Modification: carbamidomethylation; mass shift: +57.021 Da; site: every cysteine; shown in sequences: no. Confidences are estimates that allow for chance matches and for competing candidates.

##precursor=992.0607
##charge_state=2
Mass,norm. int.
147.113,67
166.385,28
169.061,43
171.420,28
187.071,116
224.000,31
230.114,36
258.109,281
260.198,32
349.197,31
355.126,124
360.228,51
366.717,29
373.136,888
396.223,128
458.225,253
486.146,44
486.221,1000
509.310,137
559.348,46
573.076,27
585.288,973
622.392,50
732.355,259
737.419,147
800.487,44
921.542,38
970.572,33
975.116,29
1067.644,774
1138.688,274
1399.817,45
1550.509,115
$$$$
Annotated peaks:
y1 +K	147.113
y2 +L	260.198
y5 +IDA	559.348
y8 +GAI	800.487
y11 +PGL	1067.644
y12 +A	1138.688
b2 +(fo)-SA	187.071
b3 +A	258.109
b4 +D	373.136
b5 +I	486.221
b6 +V	585.288
b7 +F	732.355
b2-H2O	169.061
b4-H2O	355.126
a3	230.114
a5	458.225
int. IVF	360.228
int. PGLGA	396.223
int. PGLGAI	509.310
Plausible peptides: {"(fo)-SAADIVFLAPGLGAIIDALK": "very likely"}
Modified residues: formylation on the N-terminus
Molecular formula: C92H151N21O27
Monoisotopic mass: 1982.1088 Da
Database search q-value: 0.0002
Taxon: Sordaria macrospora

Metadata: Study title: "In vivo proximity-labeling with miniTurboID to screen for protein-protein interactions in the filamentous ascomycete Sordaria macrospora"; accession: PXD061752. Taxonomy: Sordaria macrospora. Recorded for this sample: material: mycelium, biotin affinity-enriched proteins; medium: Biomalt maize medium. Cleavage enzyme: trypsin. These spectra were measured on Q Exactive HF. Processing: isotope clusters collapsed and converted to charge 1; other peaks left as measured.